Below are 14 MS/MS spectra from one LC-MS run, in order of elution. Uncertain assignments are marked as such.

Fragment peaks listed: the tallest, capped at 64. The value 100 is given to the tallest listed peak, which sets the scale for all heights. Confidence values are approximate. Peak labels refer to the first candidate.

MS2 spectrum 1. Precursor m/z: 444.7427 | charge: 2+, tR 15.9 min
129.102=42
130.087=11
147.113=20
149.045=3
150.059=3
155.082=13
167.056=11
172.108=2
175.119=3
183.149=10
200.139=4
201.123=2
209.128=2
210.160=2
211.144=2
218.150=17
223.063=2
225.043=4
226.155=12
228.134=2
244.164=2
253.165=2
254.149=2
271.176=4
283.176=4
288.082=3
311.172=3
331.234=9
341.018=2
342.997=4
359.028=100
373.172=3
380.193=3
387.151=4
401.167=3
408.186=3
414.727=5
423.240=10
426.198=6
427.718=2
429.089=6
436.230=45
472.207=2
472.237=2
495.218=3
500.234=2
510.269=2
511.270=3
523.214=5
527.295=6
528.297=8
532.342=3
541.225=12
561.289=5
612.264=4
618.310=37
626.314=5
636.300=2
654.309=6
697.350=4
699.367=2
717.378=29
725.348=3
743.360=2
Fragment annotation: 147.113: y1; 218.150: y2; 331.234: y3; 561.289: y5; 618.310: y6; 717.378: y7; 172.108: b1; 271.176: b2; 129.102: y1-H2O; 130.087: y1-NH3; 200.139: y2-H2O; 201.123: y2-NH3; 699.367: y7-H2O; 253.165: b2-H2O; 254.149: b2-NH3; 311.172: b3-NH3; 426.198: b4-NH3; 541.225: b5-NH3; 654.309: b6-NH3; 725.348: b7-NH3; 436.230: parent-NH3++; 288.082: int GDD; 387.151: int VGDD; 401.167: int GDDI
ID: [Carbamyl]-KVGDDIAK - 90%
Taxon: Mus musculus

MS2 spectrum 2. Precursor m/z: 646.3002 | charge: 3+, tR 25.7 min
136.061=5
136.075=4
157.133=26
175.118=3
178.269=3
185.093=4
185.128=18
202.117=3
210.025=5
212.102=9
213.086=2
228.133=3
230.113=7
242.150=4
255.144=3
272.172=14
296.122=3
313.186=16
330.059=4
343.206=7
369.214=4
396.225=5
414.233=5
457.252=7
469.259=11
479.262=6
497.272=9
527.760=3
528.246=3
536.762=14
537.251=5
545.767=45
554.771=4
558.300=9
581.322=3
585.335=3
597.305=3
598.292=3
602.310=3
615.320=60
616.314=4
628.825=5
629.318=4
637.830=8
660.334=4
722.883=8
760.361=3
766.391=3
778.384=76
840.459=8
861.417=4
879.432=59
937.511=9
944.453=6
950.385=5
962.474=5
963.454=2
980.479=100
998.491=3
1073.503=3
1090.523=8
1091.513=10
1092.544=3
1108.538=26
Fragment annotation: 175.118: y1; 660.334: y5; 581.322: y9++; 722.883: y12++; 766.391: y13++; 136.075: immonium Y
ID: EDC[Carbamidomethyl]SPADKPYIEEARR selected as M+1 - 55%

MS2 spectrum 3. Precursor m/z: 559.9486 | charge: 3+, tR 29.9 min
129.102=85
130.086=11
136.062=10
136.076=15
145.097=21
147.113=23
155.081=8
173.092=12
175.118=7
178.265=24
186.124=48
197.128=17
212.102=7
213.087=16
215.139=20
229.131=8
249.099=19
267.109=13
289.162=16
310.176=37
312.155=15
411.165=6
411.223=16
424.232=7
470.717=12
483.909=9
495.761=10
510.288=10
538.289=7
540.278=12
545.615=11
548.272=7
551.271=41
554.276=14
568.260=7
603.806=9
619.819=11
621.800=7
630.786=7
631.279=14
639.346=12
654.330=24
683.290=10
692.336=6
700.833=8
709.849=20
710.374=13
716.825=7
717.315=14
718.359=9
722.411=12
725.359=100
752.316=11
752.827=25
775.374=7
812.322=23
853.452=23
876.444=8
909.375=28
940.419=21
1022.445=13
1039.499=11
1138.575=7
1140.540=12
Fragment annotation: 147.113: y1; 310.176: y2; 568.260: y4; 683.290: y5; 940.419: y7; 470.717: y7++; 1039.499: y8; 725.359: y12++; 483.909: y12+++; 229.131: b2; 540.278: b5; 639.346: b6; 129.102: y1-H2O; 130.086: y1-NH3; 212.102: b2-NH3; 155.081: b3-NH3++; 554.276: parent-NH3+++; 312.155: int PDV; 411.223: int PDVV; 136.076: immonium Y
ID: [Carbamyl]-GKPDVVVKEDEEYK - 60% / GK[Carbamyl]PDVVVKEDEEYK - 25%
Localization is not certain.
Taxon: Mus musculus

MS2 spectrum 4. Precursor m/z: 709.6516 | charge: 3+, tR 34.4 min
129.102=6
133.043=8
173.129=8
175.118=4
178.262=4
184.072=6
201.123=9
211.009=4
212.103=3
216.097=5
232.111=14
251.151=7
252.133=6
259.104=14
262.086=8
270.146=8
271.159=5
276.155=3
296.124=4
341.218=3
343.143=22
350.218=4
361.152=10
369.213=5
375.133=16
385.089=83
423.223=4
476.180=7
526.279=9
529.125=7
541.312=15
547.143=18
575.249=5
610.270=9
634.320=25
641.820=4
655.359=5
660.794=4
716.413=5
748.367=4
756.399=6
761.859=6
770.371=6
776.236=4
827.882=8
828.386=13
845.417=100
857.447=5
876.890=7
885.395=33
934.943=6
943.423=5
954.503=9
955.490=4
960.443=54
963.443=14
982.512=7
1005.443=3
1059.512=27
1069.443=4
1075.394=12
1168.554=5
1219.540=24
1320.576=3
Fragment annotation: 175.118: y1; 716.413: y6; 423.223: y7++; 982.512: y8; 641.820: y10++; 770.371: y12++; 827.882: y13++; 885.395: y14++; 934.943: y15++; 963.443: y16++; 259.104: b3; 761.859: y12-NH3++; 876.890: y14-NH3++; 184.072: b2-H2O; 828.386: y13++ iso1
ID: [Carbamyl]-SAGVDDQENWHEGKENIR - 85%
Taxon: Mus musculus

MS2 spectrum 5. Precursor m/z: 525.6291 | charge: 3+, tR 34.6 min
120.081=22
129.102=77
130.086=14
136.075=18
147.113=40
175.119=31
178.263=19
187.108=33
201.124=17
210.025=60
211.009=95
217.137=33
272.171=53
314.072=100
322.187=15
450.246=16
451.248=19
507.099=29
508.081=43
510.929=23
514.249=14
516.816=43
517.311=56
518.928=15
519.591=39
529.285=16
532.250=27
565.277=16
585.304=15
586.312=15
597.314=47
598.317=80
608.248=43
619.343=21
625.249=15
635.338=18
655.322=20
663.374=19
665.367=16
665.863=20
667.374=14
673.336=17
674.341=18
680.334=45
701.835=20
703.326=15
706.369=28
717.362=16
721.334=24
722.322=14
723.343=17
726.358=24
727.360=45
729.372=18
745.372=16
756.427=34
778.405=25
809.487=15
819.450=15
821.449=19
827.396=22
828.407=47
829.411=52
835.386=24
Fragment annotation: 147.113: y1; 635.338: y5; 706.369: y6; 819.450: y7; 756.427: b8; 129.102: y1-H2O; 130.086: y1-NH3; 667.374: b7-H2O
ID: KLEAAATALATK[Carbamyl]SEK - 40%

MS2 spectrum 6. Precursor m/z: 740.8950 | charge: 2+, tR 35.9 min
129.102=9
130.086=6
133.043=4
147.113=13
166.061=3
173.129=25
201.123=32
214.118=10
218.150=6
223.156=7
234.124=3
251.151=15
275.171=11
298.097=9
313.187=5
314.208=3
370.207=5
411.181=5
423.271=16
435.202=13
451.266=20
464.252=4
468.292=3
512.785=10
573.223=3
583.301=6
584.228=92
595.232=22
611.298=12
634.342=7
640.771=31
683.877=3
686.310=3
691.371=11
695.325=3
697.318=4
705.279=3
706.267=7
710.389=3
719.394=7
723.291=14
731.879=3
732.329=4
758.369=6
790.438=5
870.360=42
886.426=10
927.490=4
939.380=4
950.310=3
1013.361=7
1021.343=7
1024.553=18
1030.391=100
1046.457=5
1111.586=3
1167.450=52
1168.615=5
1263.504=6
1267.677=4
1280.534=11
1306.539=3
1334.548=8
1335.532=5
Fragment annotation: 691.371: y7; 790.438: y8; 927.490: y9; 464.252: y9++; 1024.553: y10; 512.785: y10++; 1111.586: y11; 1168.615: y12; 1267.677: y13; 634.342: y13++; 683.877: y14++; 214.118: b2; 313.187: b3; 370.207: b4; 731.879: parent-H2O++
ID: [Carbamyl]-AVVGSPHVSTASAVR - 35%

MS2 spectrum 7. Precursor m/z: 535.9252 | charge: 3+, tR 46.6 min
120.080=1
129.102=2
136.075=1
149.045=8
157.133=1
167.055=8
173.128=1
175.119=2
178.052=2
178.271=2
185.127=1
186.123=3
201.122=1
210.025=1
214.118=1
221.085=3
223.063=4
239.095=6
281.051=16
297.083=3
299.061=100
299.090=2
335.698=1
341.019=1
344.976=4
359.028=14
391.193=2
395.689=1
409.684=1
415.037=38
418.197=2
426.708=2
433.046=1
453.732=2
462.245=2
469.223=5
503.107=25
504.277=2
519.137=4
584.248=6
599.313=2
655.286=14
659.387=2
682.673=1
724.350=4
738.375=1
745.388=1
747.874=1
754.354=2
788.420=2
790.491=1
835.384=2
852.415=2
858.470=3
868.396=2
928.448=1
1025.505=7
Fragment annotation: none made
ID: none found

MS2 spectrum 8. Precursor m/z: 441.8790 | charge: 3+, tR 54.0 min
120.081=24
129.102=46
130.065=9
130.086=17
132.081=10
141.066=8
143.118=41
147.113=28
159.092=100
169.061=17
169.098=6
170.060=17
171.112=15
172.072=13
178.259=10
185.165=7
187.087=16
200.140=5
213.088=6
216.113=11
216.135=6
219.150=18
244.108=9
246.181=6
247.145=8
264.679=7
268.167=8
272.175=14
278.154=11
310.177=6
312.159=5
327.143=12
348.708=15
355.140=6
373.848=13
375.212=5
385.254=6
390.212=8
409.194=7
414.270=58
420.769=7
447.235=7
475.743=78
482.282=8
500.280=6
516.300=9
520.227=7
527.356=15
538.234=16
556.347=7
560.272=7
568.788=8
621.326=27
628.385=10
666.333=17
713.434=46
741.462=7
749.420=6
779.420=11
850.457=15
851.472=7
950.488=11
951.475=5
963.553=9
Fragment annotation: 147.113: y1; 278.154: y2; 409.194: y3; 538.234: y4; 666.333: y5; 779.420: y6; 390.212: y6++; 447.235: y7++; 950.488: y8; 475.743: y8++; 568.788: y9++; 129.102: y1-H2O; 130.086: y1-NH3; 520.227: y4-H2O; 560.272: y9-NH3++; 169.061: b2-H2O; 355.140: b3-H2O; 159.092: immonium W
ID: EGWGNLKEMMK selected as M+1 - 99%
Taxon: Mus musculus

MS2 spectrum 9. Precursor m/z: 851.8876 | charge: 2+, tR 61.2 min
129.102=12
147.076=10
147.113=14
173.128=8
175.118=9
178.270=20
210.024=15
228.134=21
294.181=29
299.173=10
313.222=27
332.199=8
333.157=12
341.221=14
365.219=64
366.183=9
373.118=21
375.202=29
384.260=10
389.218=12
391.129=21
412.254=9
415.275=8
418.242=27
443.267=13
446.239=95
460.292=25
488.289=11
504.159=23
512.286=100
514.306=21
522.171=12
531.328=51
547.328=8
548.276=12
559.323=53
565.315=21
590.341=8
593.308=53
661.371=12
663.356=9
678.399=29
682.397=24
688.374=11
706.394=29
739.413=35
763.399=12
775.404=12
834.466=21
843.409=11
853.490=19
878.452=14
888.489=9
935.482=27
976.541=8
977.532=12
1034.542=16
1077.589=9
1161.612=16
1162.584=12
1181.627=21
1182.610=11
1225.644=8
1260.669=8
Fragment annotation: 147.113: y1; 548.276: y5; 763.399: y7; 935.482: y9; 1034.542: y10; 1181.627: y11; 391.129: b3; 522.171: b4; 129.102: y1-H2O; 373.118: b3-H2O; 504.159: b4-H2O
ID: [Carbamyl]-DMTMFVTASKDNTAK - 30%

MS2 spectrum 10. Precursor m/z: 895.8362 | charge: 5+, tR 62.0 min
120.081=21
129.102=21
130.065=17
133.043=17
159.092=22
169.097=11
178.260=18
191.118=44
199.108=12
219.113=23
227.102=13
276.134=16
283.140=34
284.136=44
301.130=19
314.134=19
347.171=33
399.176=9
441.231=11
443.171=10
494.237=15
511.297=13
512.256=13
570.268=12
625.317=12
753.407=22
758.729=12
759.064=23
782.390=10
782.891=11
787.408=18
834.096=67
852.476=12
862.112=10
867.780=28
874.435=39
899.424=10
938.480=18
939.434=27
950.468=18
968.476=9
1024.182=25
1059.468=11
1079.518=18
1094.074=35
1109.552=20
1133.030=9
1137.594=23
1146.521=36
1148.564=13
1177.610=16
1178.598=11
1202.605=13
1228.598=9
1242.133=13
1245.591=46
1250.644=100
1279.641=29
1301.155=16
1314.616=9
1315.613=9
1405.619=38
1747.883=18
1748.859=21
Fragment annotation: 284.136: y2; 511.297: y4; 787.408: y6; 950.468: y7; 1079.518: y8; 782.390: y13++; 1747.883: y15; 874.435: y15++; 938.480: y16++; 1094.074: y19++; 1137.594: y20++; 758.729: y20+++; 1250.644: y22++; 834.096: y22+++; 1301.155: y23++; 867.780: y23+++; 219.113: b2; 347.171: b3; 494.237: b4; 1146.521: b10; 1245.591: b11; 1405.619: b12; 1242.133: y22-NH3++; 1748.859: y31-H2O++; 191.118: a2; 169.097: int PA; 199.108: int TP; 227.102: int PE; 276.134: int FQ; 283.140: int PAN; 301.130: int NW; 314.134: int PES; 443.171: int C[Carbamidomethyl]PAN; 570.268: int PANWT; 625.317: int PESPTI; 120.081: immonium F; 133.043: immonium C(cam); 159.092: immonium W; 759.064: y20+++ iso1; 782.891: y13++ iso1
ID: AFQFVETHGEVC[Carbamidomethyl]PANWTPESPTIKPSPTASKEYFEKVHQ selected as M+1 - 85%

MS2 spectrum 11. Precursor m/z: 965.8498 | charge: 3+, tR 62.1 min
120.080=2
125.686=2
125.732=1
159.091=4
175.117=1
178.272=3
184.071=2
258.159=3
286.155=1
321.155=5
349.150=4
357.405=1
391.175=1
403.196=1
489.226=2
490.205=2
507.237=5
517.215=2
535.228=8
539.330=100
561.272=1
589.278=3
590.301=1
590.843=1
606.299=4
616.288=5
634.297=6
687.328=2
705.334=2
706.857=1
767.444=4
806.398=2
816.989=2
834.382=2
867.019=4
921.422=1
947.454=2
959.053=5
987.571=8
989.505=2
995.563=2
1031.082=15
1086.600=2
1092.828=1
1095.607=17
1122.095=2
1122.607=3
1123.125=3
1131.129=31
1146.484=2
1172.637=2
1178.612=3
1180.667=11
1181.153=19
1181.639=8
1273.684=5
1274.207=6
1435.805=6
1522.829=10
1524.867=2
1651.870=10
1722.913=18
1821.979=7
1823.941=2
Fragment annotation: 175.117: y1; 539.330: y5; 767.444: y15++; 816.989: y16++; 959.053: y19++; 987.571: y20++; 1031.082: y21++; 1095.607: y22++; 1131.129: y23++; 1180.667: y24++; 1273.684: y25++; 349.150: b4; 535.228: b5; 634.297: b6; 705.334: b7; 834.382: b8; 921.422: b9; 1178.612: b24++; 1086.600: y22-H2O++; 1122.095: y23-H2O++; 1122.607: y23-NH3++; 184.071: b3-H2O; 517.215: b5-H2O; 616.288: b6-H2O; 687.328: b7-H2O; 1146.484: b12-NH3; 321.155: a4; 507.237: a5; 606.299: a6; 258.159: int WV-CO; 286.155: int WV; 391.175: int GFW; 120.080: immonium F; 159.091: immonium W
ID: GSGFWVAESGGQVVGTVAARPVKDPPLGR selected as M+1 - 90%
Taxon: Mus musculus

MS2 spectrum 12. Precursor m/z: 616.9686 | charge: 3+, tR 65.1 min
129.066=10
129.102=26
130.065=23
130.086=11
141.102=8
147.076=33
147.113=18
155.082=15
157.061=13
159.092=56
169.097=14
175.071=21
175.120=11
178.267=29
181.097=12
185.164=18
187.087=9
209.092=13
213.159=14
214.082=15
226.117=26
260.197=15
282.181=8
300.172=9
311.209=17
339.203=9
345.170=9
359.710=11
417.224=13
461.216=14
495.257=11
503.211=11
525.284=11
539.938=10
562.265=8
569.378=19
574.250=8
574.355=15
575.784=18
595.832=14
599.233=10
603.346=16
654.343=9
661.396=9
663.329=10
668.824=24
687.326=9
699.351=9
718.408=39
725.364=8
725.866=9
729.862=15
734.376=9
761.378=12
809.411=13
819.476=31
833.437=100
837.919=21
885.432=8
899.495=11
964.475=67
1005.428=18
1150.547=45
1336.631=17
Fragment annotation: 147.113: y1; 260.197: y2; 574.355: y5; 661.396: y6; 718.408: y7; 359.710: y7++; 833.437: y8; 417.224: y8++; 964.475: y9; 1150.547: y10; 575.784: y10++; 1336.631: y11; 668.824: y11++; 725.364: y12++; 809.411: y14++; 539.938: y14+++; 837.919: y15++; 175.071: b2; 699.351: b7; 885.432: b8; 129.102: y1-H2O; 130.086: y1-NH3; 157.061: b2-H2O; 214.082: b3-H2O; 495.257: b6-H2O; 147.076: a2; 141.102: int PA-CO; 155.082: int GP; 169.097: int PA; 226.117: int GPA; 282.181: int PAL; 300.172: int LW; 339.203: int GPAL; 654.343: int PALWW; 159.092: immonium W; 725.866: y12++ iso1
ID: SSGPALWWMN[Deamidated]GSGKEIK - 99%
Taxon: Mus musculus

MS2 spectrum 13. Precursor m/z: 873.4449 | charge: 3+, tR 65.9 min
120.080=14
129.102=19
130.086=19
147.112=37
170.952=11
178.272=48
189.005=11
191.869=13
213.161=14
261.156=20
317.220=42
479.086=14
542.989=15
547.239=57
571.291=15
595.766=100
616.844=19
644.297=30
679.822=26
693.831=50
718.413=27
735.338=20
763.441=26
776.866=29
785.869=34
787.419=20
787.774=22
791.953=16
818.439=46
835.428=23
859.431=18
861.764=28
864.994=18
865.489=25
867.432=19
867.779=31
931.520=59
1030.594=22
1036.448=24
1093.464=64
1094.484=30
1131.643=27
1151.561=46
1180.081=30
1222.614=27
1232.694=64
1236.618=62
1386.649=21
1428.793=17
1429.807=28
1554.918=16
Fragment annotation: 147.112: y1; 317.220: y3; 818.439: y7; 931.520: y8; 1030.594: y9; 1131.643: y10; 1232.694: y11; 616.844: y11++; 1428.793: y13; 763.441: y14++; 791.953: y15++; 1036.448: b8; 1093.464: b9; 547.239: b9++; 595.766: b10++; 644.297: b11++; 1386.649: b12; 693.831: b12++; 1151.561: b20++; 1180.081: b21++; 1236.618: b22++; 129.102: y1-H2O; 130.086: y1-NH3; 735.338: b13-H2O++; 785.869: b14-H2O++; 867.432: parent-H2O+++; 867.779: parent-NH3+++; 213.161: int VL; 1429.807: y13 iso1
ID: C[Pyro-carbamidomethyl]DLHRLEEGPPVTTVLTREDGLK - 60%

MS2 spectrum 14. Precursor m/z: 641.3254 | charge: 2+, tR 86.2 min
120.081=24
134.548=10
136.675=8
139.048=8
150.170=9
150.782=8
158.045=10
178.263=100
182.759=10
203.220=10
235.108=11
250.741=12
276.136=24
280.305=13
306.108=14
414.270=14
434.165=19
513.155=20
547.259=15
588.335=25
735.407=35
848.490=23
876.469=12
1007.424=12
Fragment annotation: 414.270: y4; 588.335: y6; 735.407: y7; 848.490: y8; 306.108: b2; 434.165: b3; 547.259: b4; 120.081: immonium F
ID: [Carbamyl]-DFQLFSSPLGK - 85%
Taxon: Mus musculus

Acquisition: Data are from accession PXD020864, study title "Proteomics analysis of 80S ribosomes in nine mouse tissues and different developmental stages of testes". The biological source of the sample is Mus musculus. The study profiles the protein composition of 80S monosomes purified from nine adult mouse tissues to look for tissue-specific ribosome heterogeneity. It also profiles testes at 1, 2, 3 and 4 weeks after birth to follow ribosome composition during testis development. Proteolysis: trypsin. Instrument: Orbitrap Fusion Lumos; fragmentation: HCD.